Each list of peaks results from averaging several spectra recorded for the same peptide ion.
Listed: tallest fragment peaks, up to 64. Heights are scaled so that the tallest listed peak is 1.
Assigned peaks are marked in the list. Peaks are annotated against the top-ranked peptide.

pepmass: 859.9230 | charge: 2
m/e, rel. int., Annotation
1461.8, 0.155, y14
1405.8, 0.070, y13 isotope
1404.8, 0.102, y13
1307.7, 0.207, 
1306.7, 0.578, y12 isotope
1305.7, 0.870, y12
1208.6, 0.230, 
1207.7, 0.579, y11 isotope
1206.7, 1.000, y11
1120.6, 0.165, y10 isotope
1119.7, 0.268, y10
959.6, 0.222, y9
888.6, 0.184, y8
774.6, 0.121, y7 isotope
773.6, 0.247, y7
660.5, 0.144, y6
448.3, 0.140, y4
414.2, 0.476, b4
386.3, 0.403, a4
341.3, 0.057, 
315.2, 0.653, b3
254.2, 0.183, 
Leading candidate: C[Carbamidomethyl]PGVVSC[Carbamidomethyl]ADIVIMAAR
Estimated confidence: very high, 99%
Modified residues: carbamidomethylation on C1 and carbamidomethylation on C7
Explained intensity: 90%

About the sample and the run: The sample was taken from Zea mays. Fragmentation used: HCD. Fragment tolerance: 0.5 m/z.